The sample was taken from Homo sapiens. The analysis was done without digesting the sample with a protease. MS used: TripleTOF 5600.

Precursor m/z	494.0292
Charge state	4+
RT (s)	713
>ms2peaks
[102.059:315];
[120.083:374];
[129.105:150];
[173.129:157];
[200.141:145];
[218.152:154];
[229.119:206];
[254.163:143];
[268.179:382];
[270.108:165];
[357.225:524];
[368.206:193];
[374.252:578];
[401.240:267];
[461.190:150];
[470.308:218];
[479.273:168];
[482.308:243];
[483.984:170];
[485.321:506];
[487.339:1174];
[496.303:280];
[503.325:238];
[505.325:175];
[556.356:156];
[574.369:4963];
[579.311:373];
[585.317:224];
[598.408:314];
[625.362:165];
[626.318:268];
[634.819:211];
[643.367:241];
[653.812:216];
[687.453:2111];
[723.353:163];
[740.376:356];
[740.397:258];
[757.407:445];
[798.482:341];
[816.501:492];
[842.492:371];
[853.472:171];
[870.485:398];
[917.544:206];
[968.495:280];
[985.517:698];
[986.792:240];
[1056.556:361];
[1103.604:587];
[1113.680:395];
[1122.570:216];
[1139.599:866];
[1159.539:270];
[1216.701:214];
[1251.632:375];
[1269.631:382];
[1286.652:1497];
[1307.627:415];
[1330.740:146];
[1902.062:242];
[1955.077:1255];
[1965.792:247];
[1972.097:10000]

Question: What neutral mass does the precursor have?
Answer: 1972.088 Da. Working: subtract the proton mass 1.00728 from the m/z, then multiply by 4.

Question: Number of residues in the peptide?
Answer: Its length is 17 residues.

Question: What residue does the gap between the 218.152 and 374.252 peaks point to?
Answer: The spacing comes out at 156.100. That corresponds to arginine (R), residue mass 156.101.

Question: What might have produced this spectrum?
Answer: NPRKFNLDATELSIRKA 99%

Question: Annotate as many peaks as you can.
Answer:
m/z 120.083: Imm-F
m/z 200.141: y(2)-18
m/z 218.152: y(2)
m/z 229.119: LD internal
m/z 254.163: PR internal
m/z 357.225: y(3)-17
m/z 368.206: b(3)
m/z 374.252: y(3)
m/z 470.308: y(4)-17
m/z 479.273: b(4)-17
m/z 485.321: SIRK internal
m/z 487.339: y(4)
m/z 496.303: b(4)
m/z 556.356: y(5)-18
m/z 574.369: y(5)
m/z 579.311: b(10)^2
m/z 625.362: b(5)-18
m/z 634.819: b(11)-18^2
m/z 643.367: b(5)
m/z 687.453: y(6)
m/z 740.376: b(6)-17
m/z 757.407: b(6)
m/z 798.482: y(7)-18
m/z 816.501: y(7)
m/z 853.472: b(7)-17
m/z 870.485: b(7)
m/z 917.544: y(8)
m/z 968.495: b(8)-17
m/z 985.517: b(8)
m/z 1056.556: b(9)
m/z 1103.604: y(10)
m/z 1139.599: b(10)-18
m/z 1216.701: y(11)
m/z 1269.631: b(11)-17
m/z 1286.652: b(11)
m/z 1330.740: y(12)

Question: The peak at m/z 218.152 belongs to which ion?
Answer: m/z 218.152 is due to y(2), that is, the last 2 residues (KA), charge 1+.